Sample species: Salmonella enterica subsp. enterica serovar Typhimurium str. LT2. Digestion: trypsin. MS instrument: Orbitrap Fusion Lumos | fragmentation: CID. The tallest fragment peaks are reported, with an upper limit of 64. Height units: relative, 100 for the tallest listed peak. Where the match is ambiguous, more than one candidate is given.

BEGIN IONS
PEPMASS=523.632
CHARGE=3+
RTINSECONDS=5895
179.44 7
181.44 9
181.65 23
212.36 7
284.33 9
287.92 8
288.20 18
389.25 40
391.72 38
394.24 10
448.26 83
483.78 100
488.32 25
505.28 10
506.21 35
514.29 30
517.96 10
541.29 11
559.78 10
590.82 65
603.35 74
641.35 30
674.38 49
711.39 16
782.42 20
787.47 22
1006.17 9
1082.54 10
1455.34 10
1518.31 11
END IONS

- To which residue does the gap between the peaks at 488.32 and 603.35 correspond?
  The gap equals 115.03 and corresponds to aspartate (D), which has a residue mass of 115.03.

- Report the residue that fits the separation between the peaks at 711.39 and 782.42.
  For a gap of 71.03, the match is alanine (A), with residue mass 71.04.

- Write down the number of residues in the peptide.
  Length: 15 residues.

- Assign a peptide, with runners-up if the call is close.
  1) IPAMVQAALADVTLR	99%

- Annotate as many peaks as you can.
  288.20 is y2, 389.25 is y3, 394.24 is y7(2+), 488.32 is y4, 603.35 is y5, 674.38 is y6, 711.39 is b7, 782.42 is b8, 787.47 is y7

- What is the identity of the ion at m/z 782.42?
  At m/z 782.42: b8, corresponding to the first 8 residues (IPAMVQAA), charge 1+.

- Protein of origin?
  1-propanol dehydrogenase PduQ (pduQ, Q9XDN0, Salmonella typhimurium), residues 337 to 351 (other genes whose proteins hold it: 11).

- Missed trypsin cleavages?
  Zero missed sites.